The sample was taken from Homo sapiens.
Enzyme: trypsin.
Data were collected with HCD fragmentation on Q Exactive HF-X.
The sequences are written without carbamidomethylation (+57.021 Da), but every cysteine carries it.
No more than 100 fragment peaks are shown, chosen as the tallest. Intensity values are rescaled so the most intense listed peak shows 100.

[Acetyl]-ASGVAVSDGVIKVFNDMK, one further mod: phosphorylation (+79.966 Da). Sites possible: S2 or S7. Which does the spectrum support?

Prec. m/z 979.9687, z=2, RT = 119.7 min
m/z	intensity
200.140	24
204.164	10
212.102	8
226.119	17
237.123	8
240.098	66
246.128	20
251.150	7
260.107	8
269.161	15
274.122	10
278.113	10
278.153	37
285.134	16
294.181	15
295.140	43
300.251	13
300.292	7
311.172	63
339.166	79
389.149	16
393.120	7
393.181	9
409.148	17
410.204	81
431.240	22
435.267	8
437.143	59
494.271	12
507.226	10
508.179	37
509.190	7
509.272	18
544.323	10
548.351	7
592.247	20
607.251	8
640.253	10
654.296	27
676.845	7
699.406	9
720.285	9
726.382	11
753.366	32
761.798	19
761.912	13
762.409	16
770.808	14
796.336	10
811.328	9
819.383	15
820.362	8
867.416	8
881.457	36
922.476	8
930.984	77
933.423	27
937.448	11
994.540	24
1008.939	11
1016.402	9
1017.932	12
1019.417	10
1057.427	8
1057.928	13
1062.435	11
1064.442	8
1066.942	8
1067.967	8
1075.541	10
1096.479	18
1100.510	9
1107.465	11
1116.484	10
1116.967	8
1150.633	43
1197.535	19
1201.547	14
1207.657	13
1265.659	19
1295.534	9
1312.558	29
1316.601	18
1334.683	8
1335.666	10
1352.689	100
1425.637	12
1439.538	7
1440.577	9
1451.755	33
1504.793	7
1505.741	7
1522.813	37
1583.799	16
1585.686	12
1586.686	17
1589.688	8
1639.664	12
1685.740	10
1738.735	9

On the basis of b4 at 437.143, y12 at 1352.689 and y14 at 1522.813, the site that fits is S2, not S7. The modification lies on S2, hence [Acetyl]-AS[Phospho]GVAVSDGVIKVFNDMK.

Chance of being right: 99%
Labelled peaks: 278.153 (y2), 393.181 (y3), 507.226 (y4), 654.296 (y5), 753.366 (y6), 881.457 (y7), 994.540 (y8), 1150.633 (y10), 1265.659 (y11), 1352.689 (y12), 676.845 (y12(2+)), 1451.755 (y13), 726.382 (y13(2+)), 1522.813 (y14), 761.912 (y14(2+)), 437.143 (b4), 508.179 (b5), 607.251 (b6), 1334.683 (y12-H2O), 1335.666 (y12-NH3), 1504.793 (y14-H2O), 240.098 (b3-H3PO4), 339.166 (b4-H3PO4), 410.204 (b5-H3PO4), 509.272 (b6-H3PO4), 867.416 (b10-H3PO4), 1207.657 (b13-H3PO4), 1583.799 (b16-H3PO4), 409.148 (a4), 930.984 (precursor-H3PO4(2+)), 762.409 (y14(2+)+i)